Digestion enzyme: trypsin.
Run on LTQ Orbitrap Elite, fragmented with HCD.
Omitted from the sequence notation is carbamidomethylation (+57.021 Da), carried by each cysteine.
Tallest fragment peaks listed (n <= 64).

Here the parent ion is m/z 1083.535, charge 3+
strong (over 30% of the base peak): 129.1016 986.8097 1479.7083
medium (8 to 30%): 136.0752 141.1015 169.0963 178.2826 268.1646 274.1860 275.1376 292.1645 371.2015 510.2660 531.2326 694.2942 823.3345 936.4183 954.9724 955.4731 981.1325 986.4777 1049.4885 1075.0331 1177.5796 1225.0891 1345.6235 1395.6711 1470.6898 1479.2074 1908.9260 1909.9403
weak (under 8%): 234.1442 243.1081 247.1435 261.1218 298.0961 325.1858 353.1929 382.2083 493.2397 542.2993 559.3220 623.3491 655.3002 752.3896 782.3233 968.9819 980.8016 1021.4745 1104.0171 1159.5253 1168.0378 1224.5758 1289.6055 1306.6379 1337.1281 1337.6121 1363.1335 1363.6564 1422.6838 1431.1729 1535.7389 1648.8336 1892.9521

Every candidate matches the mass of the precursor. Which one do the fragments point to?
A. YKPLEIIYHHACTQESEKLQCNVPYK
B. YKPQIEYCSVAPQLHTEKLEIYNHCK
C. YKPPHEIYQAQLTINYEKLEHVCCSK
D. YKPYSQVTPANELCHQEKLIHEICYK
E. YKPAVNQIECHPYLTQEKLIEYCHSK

Answer: E

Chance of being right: 99%
Peak assignments:
  234.1442 y2
  371.2015 y3
  531.2326 y4
  694.2942 y5
  823.3345 y6
  936.4183 y7
  1049.4885 y8
  1177.5796 y9
  1306.6379 y10
  1535.7389 y12
  1648.8336 y13
  1908.9260 y15
  954.9724 y15^2
  1168.0378 y18^2
  1224.5758 y19^2
  1345.6235 y21^2
  1479.2074 y24^2
  986.4777 y24^3
  292.1645 b2
  559.3220 b5
  129.1016 y1-18
  353.1929 y3-18
  1289.6055 y10-17
  1159.5253 y18-17^2
  1337.1281 y21-17^2
  1470.6898 y24-17^2
  275.1376 b2-17
  542.2993 b5-17
  1431.1729 b23-17^2
  268.1646 internal PAV
  382.2083 internal PAVN
  510.2660 internal PAVNQ
  623.3491 internal PAVNQI
  136.0752 imm Y
  955.4731 y15^2 13C
  986.8097 y24^3 13C
  1479.7083 y24^2 13C
  1909.9403 y15 13C